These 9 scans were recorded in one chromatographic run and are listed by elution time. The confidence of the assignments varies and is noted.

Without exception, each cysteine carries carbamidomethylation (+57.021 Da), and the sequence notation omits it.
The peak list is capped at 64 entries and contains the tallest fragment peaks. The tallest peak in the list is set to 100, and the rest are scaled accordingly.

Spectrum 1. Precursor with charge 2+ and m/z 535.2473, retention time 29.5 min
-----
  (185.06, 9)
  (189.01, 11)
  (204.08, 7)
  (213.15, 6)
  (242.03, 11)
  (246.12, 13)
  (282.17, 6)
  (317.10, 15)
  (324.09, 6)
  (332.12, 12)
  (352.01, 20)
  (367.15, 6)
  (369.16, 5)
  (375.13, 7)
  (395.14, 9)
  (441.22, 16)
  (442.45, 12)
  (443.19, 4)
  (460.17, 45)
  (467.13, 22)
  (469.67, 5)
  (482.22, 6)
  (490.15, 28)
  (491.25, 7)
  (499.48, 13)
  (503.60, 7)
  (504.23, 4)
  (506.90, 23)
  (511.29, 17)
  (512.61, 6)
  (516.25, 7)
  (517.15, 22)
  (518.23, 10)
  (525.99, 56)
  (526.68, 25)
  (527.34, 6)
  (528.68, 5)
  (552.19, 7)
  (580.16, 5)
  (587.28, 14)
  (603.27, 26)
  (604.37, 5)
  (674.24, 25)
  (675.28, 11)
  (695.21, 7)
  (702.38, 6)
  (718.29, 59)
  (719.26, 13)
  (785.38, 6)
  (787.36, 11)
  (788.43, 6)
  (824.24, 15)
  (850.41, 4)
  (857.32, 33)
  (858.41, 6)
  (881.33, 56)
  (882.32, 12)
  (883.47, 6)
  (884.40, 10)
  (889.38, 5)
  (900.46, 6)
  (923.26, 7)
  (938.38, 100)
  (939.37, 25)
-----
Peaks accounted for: 246.12 (y2) | 375.13 (y3) | 490.15 (y4) | 603.27 (y5) | 718.29 (y6) | 881.33 (y7) | 441.22 (y7 2+) | 938.38 (y8) | 469.67 (y8 2+) | 189.01 (b2) | 352.01 (b3) | 467.13 (b4) | 580.16 (b5) | 695.21 (b6) | 824.24 (b7) | 923.26 (b8) | 324.09 (a3) | 552.19 (a5) | 525.99 (p-H2O 2+) | 491.25 (y4 isotope) | 604.37 (y5 isotope) | 719.26 (y6 isotope) | 882.32 (y7 isotope) | 939.37 (y8 isotope)
Peptide: MGYDIDEVK [0.99]
Molecular formula: C46H72N10O17S | Calculated mass: 1068.4798 Da | Precursor mass error: +0.3 ppm | Observed mass: 1068.480 Da

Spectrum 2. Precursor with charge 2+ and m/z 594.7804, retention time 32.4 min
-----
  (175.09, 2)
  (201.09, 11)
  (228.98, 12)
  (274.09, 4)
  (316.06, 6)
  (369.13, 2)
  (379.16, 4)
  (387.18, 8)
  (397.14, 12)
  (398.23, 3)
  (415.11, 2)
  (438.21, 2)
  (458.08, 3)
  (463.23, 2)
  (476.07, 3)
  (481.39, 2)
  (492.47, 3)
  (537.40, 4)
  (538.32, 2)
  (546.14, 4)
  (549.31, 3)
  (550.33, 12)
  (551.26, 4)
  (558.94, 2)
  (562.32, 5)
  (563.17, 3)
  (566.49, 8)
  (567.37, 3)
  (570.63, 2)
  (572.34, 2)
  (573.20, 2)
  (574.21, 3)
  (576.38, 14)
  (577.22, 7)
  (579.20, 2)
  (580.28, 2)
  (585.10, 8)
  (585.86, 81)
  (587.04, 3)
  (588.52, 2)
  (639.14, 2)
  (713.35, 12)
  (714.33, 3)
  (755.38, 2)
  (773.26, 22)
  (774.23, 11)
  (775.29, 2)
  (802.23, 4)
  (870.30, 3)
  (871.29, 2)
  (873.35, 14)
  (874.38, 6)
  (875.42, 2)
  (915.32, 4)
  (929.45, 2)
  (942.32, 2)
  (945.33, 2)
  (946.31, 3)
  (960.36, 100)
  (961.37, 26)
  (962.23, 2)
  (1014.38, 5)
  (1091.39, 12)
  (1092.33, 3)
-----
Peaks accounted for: 175.09 (y1) | 274.09 (y2) | 387.18 (y3) | 550.33 (y4) | 713.35 (y5) | 873.35 (y6) | 960.36 (y7) | 1091.39 (y8) | 546.14 (y8 2+) | 228.98 (b2) | 316.06 (b3) | 476.07 (b4) | 639.14 (b5) | 802.23 (b6) | 915.32 (b7) | 1014.38 (b8) | 369.13 (y3-H2O) | 458.08 (b4-H2O) | 201.09 (a2) | 585.86 (p-H2O 2+) | 551.26 (y4 isotope) | 714.33 (y5 isotope) | 874.38 (y6 isotope) | 961.37 (y7 isotope) | 1092.33 (y8 isotope)
Peptide: PMSCYYIVR [0.99]
Molecular formula: C53H81N13O14S2 | Calculated mass: 1187.5467 Da | Precursor mass error: -0.4 ppm | Observed mass: 1187.546 Da

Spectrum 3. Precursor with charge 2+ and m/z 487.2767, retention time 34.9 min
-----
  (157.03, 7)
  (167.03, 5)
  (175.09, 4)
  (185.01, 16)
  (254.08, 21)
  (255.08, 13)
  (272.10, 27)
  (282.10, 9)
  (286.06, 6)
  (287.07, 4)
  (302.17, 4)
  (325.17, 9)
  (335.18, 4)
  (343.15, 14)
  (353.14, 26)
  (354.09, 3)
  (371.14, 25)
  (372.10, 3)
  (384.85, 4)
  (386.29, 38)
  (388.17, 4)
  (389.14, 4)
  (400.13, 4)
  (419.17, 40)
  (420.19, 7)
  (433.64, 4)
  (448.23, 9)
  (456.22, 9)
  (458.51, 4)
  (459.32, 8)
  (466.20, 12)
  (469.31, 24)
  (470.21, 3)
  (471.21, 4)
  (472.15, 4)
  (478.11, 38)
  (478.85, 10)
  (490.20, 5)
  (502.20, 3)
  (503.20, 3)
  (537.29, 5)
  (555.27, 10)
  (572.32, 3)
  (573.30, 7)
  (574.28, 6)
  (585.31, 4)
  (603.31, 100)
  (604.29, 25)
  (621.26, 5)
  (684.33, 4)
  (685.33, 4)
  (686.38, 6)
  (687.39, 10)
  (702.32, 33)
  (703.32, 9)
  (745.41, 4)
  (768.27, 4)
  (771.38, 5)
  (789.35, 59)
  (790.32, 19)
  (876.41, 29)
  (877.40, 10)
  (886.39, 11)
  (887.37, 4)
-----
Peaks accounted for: 175.09 (y1) | 419.17 (y3) | 490.20 (y4) | 603.31 (y5) | 302.17 (y5 2+) | 702.32 (y6) | 789.35 (y7) | 876.41 (y8) | 185.01 (b2) | 371.14 (b4) | 555.27 (b6) | 585.31 (y5-H2O) | 386.29 (y7-H2O 2+) | 167.03 (b2-H2O) | 353.14 (b4-H2O) | 466.20 (b5-H2O) | 537.29 (b6-H2O) | 456.22 (a5) | 254.08 (b3-H2O or y2-H2O) | 272.10 (b3 or y2) | 478.11 (p-H2O 2+) | 354.09 (b4-H2O isotope) | 372.10 (b4 isotope) | 420.19 (y3 isotope) | 604.29 (y5 isotope) | 703.32 (y6 isotope) | 790.32 (y7 isotope) | 877.40 (y8 isotope)
Peptide: PSSVLAFPR [0.99]
Molecular formula: C45H72N12O12 | Calculated mass: 972.5393 Da | Precursor mass error: -0.4 ppm | Observed mass: 972.539 Da

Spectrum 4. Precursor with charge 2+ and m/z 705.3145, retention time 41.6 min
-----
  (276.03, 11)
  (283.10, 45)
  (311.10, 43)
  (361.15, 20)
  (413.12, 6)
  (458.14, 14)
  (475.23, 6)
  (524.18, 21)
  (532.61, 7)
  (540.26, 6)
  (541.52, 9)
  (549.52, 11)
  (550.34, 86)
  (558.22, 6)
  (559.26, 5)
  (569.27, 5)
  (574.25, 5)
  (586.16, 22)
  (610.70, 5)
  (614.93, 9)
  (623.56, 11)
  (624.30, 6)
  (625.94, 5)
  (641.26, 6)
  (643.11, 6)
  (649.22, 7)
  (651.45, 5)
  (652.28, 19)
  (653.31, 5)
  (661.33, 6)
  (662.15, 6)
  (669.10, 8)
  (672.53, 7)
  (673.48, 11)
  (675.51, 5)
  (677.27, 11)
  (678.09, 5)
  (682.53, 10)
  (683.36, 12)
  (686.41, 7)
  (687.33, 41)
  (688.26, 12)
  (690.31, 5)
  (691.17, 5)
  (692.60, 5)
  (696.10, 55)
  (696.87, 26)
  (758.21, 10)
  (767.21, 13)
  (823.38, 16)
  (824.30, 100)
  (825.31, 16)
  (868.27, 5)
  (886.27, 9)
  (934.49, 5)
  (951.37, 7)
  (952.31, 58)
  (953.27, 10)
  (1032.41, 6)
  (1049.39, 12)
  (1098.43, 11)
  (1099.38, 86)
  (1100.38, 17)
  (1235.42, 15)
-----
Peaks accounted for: 361.15 (y2) | 524.18 (y3) | 652.28 (y4) | 767.21 (y5) | 824.30 (y6) | 952.31 (y7) | 1099.38 (y8) | 550.34 (y8 2+) | 311.10 (b2) | 458.14 (b3) | 586.16 (b4) | 643.11 (b5) | 758.21 (b6) | 886.27 (b7) | 1049.39 (b8) | 1235.42 (b9) | 569.27 (b4-NH3) | 868.27 (b7-H2O) | 1032.41 (b8-NH3) | 283.10 (a2) | 558.22 (a4) | 696.10 (p-H2O 2+) | 653.31 (y4 isotope) | 825.31 (y6 isotope) | 953.27 (y7 isotope) | 1100.38 (y8 isotope)
Peptide: YFFQGN(deam)QYWR [0.95]
Molecular formula: C69H84N16O17 | Calculated mass: 1408.6200 Da | Precursor mass error: -4.0 ppm | Observed mass: 1408.614 Da

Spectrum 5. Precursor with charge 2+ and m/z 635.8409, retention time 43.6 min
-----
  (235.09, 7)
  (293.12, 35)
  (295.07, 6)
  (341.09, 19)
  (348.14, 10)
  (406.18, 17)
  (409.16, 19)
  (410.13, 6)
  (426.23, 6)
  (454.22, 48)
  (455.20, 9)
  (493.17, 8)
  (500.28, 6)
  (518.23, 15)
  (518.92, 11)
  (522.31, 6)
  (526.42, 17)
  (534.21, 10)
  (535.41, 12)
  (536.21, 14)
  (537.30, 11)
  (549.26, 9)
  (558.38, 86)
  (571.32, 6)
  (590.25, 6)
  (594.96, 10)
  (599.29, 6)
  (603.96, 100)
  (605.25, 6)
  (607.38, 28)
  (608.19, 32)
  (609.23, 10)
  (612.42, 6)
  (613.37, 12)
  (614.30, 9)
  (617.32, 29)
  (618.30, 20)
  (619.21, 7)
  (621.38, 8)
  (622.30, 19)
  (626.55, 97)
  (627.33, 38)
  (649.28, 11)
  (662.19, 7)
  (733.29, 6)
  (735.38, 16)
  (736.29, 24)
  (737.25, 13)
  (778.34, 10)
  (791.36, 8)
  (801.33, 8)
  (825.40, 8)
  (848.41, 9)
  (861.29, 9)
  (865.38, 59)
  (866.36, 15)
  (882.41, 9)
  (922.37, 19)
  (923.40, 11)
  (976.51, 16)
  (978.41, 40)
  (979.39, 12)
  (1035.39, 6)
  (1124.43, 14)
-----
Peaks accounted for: 536.21 (y4) | 649.28 (y5) | 778.34 (y6) | 865.38 (y7) | 978.41 (y8) | 558.38 (y9 2+) | 293.12 (b2) | 406.18 (b3) | 493.17 (b4) | 622.30 (b5) | 735.38 (b6) | 882.41 (b7) | 1124.43 (b9) | 518.23 (y4-H2O) | 605.25 (b5-NH3) | 626.55 (p-H2O 2+) | 866.36 (y7 isotope) | 979.39 (y8 isotope)
Peptide: (ac)-IHLSELM(ox)LEK [0.85]
Molecular formula: C56H95N13O18S | Calculated mass: 1269.6639 Da | Precursor mass error: +2.7 ppm | Observed mass: 1269.667 Da

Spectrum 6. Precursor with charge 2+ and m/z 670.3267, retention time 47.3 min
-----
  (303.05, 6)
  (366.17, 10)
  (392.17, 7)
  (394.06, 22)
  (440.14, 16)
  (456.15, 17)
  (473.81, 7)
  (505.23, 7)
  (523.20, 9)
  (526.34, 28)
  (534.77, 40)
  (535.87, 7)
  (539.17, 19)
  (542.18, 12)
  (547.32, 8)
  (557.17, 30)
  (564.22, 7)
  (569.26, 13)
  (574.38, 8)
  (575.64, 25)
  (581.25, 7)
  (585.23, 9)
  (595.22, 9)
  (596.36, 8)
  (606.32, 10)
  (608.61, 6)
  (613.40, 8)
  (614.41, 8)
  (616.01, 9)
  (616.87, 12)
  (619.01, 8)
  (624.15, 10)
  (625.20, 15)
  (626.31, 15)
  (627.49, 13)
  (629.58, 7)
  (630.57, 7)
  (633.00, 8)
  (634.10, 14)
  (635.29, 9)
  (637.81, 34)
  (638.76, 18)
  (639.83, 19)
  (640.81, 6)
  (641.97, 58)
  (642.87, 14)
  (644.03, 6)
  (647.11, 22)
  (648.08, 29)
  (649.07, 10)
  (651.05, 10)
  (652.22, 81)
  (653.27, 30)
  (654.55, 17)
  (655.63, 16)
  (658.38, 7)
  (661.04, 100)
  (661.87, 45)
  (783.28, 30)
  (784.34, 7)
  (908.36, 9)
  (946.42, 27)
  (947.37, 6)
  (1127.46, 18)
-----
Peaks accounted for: 303.05 (y2) | 440.14 (y3) | 569.26 (y4) | 783.28 (y6) | 392.17 (y6 2+) | 946.42 (y7) | 473.81 (y7 2+) | 547.32 (y8 2+) | 394.06 (b3) | 557.17 (b4) | 539.17 (b4-H2O) | 652.22 (b5-H2O) | 366.17 (a3) | 661.04 (p-H2O 2+) | 653.27 (b5-H2O isotope) | 784.34 (y6 isotope) | 947.37 (y7 isotope)
Peptide: (ac)-FGFYLTEHQR [0.85]
Molecular formula: C63H86N16O17 | Calculated mass: 1338.6357 Da | Precursor mass error: +2.4 ppm | Observed mass: 1338.639 Da

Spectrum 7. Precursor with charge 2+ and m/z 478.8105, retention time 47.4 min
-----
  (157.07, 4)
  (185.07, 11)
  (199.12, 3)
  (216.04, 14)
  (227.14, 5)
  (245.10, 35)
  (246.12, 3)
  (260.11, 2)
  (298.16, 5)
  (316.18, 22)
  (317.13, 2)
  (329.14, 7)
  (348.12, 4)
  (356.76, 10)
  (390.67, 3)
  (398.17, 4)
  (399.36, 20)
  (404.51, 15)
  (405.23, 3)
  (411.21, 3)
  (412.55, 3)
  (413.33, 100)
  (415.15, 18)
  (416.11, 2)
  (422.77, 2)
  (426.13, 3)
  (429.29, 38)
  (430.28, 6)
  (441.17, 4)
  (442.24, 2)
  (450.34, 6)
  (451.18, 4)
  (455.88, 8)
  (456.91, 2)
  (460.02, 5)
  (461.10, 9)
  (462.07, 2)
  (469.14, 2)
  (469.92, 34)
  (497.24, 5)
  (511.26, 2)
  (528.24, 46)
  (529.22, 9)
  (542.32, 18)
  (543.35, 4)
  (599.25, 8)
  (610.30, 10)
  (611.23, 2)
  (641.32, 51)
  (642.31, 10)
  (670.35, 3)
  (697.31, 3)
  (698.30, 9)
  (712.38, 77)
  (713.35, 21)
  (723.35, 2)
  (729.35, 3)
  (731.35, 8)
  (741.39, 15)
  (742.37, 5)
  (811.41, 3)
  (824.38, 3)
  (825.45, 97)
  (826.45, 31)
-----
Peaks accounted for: 245.10 (y2) | 316.18 (y3) | 429.29 (y4) | 542.32 (y5) | 670.35 (y6) | 741.39 (y7) | 216.04 (b2) | 415.15 (b4) | 528.24 (b5) | 641.32 (b6) | 712.38 (b7) | 356.76 (b7 2+) | 825.45 (b8) | 413.33 (b8 2+) | 227.14 (y2-H2O) | 298.16 (y3-H2O) | 411.21 (y4-H2O) | 723.35 (y7-H2O) | 199.12 (b2-NH3) | 398.17 (b4-NH3) | 511.26 (b5-NH3) | 469.92 (p-H2O 2+) | 416.11 (b4 isotope) | 430.28 (y4 isotope) | 529.22 (b5 isotope) | 543.35 (y5 isotope) | 642.31 (b6 isotope) | 713.35 (b7 isotope) | 742.37 (y7 isotope) | 826.45 (b8 isotope)
Peptide: SKAQILALL [0.99]
Molecular formula: C44H81N11O12 | Calculated mass: 955.6066 Da | Precursor mass error: -0.2 ppm | Observed mass: 955.606 Da

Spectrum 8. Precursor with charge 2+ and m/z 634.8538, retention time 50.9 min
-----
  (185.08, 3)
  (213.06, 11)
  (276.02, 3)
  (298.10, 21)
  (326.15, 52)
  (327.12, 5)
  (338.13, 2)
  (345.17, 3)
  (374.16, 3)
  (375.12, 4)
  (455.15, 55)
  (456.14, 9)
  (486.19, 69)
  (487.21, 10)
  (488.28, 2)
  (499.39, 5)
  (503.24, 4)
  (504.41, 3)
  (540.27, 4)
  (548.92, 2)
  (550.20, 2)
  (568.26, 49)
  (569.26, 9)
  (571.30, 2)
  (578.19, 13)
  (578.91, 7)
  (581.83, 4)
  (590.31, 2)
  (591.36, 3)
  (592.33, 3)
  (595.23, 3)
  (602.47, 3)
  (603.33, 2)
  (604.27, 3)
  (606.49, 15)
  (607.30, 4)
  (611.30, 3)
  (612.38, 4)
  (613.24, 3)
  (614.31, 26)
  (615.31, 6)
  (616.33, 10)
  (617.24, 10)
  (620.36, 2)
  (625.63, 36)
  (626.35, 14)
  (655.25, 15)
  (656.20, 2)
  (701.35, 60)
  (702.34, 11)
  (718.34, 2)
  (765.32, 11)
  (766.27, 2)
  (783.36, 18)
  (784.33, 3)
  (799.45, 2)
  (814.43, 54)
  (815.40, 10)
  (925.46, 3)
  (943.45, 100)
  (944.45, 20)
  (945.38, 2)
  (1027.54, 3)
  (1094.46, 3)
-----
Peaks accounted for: 276.02 (y2) | 486.19 (y4) | 614.31 (y5) | 701.35 (y6) | 814.43 (y7) | 943.45 (y8) | 326.15 (b2) | 455.15 (b3) | 568.26 (b4) | 655.25 (b5) | 783.36 (b6) | 1094.46 (b9) | 925.46 (y8-H2O) | 550.20 (b4-H2O) | 765.32 (b6-H2O) | 298.10 (a2) | 540.27 (a4) | 625.63 (p-H2O 2+) | 456.14 (b3 isotope) | 487.21 (y4 isotope) | 569.26 (b4 isotope) | 615.31 (y5 isotope) | 656.20 (b5 isotope) | 702.34 (y6 isotope) | 784.33 (b6 isotope) | 815.40 (y7 isotope) | 944.45 (y8 isotope)
Peptide: (+26)-IWELSQPLTR [0.75]
Observed mass: 1267.693 Da

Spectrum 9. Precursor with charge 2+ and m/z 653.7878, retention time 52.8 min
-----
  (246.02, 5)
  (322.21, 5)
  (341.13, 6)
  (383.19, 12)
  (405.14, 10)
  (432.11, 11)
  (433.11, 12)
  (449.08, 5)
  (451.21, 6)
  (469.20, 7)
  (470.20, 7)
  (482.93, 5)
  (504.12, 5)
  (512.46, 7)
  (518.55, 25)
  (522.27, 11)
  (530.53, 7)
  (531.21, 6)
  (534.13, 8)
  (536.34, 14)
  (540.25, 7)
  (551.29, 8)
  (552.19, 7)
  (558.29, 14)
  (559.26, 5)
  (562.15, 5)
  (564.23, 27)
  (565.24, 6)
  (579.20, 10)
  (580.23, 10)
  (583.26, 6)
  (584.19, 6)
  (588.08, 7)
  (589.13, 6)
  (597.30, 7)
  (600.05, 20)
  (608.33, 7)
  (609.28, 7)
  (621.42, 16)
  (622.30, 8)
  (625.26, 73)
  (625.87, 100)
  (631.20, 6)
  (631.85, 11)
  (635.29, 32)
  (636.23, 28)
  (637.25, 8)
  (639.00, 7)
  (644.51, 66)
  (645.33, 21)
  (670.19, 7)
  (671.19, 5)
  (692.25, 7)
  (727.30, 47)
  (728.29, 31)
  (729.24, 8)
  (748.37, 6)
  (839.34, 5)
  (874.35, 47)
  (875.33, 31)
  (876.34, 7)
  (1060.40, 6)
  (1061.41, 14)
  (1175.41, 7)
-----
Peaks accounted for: 322.21 (y2) | 469.20 (y3) | 584.19 (y4) | 728.29 (y6) | 875.33 (y7) | 1061.41 (y8) | 531.21 (y8 2+) | 1175.41 (y9) | 246.02 (b2) | 432.11 (b3) | 579.20 (b4) | 636.23 (b5) | 451.21 (y3-H2O) | 522.27 (y8-H2O 2+) | 562.15 (b4-NH3) | 551.29 (a4) | 644.51 (p-H2O 2+) | 637.25 (b5 isotope) | 729.24 (y6 isotope) | 876.34 (y7 isotope)
Peptide: MNWFGSN(deam)FFR [0.45]; MN(deam)WFGSNFFR [0.30]
The peaks do not settle the modification site.
Observed mass: 1305.561 Da

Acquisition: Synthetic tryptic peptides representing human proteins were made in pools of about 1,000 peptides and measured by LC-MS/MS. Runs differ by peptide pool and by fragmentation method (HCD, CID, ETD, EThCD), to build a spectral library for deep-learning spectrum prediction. The sample: run type: standard; material: synthetic tryptic peptide pool. How were the spectra acquired? On Orbitrap Fusion ETD, using CID. MS2 resolution: low (0.5 m/z tolerance). Origin: chemical peptide synthesis.